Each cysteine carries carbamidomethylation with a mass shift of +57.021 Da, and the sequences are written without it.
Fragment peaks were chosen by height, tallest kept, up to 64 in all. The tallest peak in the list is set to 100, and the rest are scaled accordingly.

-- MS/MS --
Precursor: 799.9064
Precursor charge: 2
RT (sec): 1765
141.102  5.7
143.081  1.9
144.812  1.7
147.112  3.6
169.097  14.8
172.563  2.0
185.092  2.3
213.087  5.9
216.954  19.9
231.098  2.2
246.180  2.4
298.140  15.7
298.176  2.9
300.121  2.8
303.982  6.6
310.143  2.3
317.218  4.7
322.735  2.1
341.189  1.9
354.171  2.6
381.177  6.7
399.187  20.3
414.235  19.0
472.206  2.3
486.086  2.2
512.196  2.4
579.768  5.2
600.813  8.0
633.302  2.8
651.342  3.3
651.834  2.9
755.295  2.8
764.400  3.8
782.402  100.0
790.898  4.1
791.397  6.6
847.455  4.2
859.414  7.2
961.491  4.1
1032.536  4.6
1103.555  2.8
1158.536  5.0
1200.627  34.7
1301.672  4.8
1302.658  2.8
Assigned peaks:
147.112	y1
246.180	y2
317.218	y3
847.455	y8
961.491	y9
1032.536	y10
1103.555	y11
1200.627	y12
600.813	y12++
1301.672	y13
651.342	y13++
169.097	b2
298.140	b3
399.187	b4
381.177	b4-H2O
141.102	a2
790.898	precursor-H2O++
791.397	precursor-NH3++
143.081	internal-AA
213.087	internal-ET-H2O
231.098	internal-ET
Top hit: PAETPAANSDQTVAVK (confident, 99%)
Modified residues: none | Molecular formula: C67H111N19O26 | Monoisotopic mass: 1597.7948 Da | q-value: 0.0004 | Source protein: Brain acid soluble protein 1 (BASP1, P80724) | Precursor neutral mass: 1597.798 Da

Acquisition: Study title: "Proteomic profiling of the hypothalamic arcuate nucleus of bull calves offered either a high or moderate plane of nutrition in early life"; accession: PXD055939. Species of origin: Bos taurus. Protease: trypsin. These are HCD spectra acquired on Q Exactive HF.